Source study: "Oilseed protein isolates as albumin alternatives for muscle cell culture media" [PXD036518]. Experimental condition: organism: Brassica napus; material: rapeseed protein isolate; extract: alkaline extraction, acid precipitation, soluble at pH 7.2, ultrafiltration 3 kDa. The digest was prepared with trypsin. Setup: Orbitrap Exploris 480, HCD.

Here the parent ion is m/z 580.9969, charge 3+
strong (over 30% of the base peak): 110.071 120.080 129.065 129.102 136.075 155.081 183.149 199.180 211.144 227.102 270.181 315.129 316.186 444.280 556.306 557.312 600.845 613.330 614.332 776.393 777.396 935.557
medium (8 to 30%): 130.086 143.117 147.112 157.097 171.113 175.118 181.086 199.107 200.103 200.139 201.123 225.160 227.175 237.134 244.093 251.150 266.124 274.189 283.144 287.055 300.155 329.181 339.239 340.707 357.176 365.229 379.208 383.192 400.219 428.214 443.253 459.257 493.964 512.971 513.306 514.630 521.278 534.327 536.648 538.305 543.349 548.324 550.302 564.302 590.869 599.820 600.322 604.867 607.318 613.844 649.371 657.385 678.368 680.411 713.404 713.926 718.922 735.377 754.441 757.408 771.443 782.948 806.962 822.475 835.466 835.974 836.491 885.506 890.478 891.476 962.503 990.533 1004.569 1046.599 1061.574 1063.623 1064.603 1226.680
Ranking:
* AGADILHQVGVHVKPIS 99%
Monoisotopic mass: 1739.9683 Da; Mass error: +0.4 ppm; Explained intensity: 36%; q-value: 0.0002; Specificity: one end was not made by the enzyme; Residues whose order the peaks leave open: P15-S17
Ion assignments:
H immonium: 110.071
b2: 129.065
b3: 200.103
y2-18: 201.123
internal GAD: 244.093
internal ADI: 300.155
b4: 315.129
y3: 316.186
internal KPI: 339.239
y6(2+): 340.707
internal GADI: 357.176
internal HVK: 365.229
internal LHQ: 379.208
a5: 400.219
b5: 428.214
y4: 444.280
y14(3+): 514.630
y15(3+): 538.305
y5: 543.349
b12(2+): 599.820
b12(2+) M+1: 600.322
y11(2+): 600.845
y12(2+): 657.385
y6: 680.411
b14(2+): 713.404
y13(2+): 713.926
y14(2+): 771.443
y15(2+): 806.962
y16(2+): 835.466
y16(2+) M+1: 835.974
y8: 836.491
y9: 935.557
b10: 962.503
y10-17: 1046.599
b11: 1061.574
y10: 1063.623